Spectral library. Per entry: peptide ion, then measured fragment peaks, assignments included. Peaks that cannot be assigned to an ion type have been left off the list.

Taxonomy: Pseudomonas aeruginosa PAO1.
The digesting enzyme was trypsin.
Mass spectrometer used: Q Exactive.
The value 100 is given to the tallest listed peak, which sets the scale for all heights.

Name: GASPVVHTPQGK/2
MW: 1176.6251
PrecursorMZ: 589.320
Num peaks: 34
84.0816 14 imm. K-NH3
101.0714 13 a2
110.0716 17 imm. H
129.0661 27 b2
129.1026 14 y1-H2O
147.1129 6 y1
169.1339 16 internal PV-CO
185.0917 5 internal SP
197.1281 24 internal PV
198.0862 5 b3-H2O
204.1342 20 y2
216.0979 14 b3
284.1612 17 internal SPV
296.1966 7 internal PVV
383.7170 5 y7++
412.2169 5 b5
429.2453 56 y4
433.2493 5 y8++
472.7690 18 y9-H2O++
473.2622 7 y9-NH3++
481.7744 100 y9++
516.2874 18 y10-H2O++
525.2919 34 y10++
530.2913 29 y5
534.3040 11 internal PVVHT
580.3171 15 parent-H2O++
648.3521 12 b7
649.3447 17 y6-H2O
667.3520 50 y6
748.4088 12 y7-H2O
749.3950 6 b8
766.4179 37 y7
865.4905 12 y8
962.5372 36 y9
How sure: 99%

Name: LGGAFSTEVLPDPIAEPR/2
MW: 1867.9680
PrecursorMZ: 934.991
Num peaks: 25
175.1186 3 y1
186.0861 2 internal GGA
228.1328 9 b3
271.1748 11 a4
272.1711 21 y2
299.1695 9 b4
333.1546 7 internal GGAF
401.2177 9 y3
418.2441 10 a5
446.2364 4 b5
472.2499 3 y4
494.2575 3 internal PDPIA
515.2606 2 b6-H2O
682.3868 100 y6
745.3436 3 b8-H2O
763.3524 3 b8
844.4209 4 b9-H2O
862.4256 4 b9
894.4642 80 y8
1007.5512 36 y9
1106.6174 23 y10
1235.6692 15 y11
1336.7076 17 y12
1423.7395 20 y13
1570.8102 7 y14
How sure: 99%

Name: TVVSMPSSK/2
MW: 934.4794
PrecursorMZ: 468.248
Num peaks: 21
70.0655 3 imm. P
72.0815 14 imm. V
74.0607 3 a1
84.0815 2 imm. K-NH3
104.0533 3 imm. M
129.1025 5 y1-H2O
173.1288 100 a2
187.1076 2 internal VS
201.1236 37 b2
216.1342 1 y2-H2O
234.1447 4 y2
254.1138 1 internal PSS-H2O
272.1239 2 internal PSS
300.1910 2 b3
321.1762 2 y3
400.2198 4 y4-H2O
418.2301 33 y4
549.2708 6 y5
636.3026 15 y6
717.3615 2 y7-H2O
735.3722 30 y7
How sure: 99%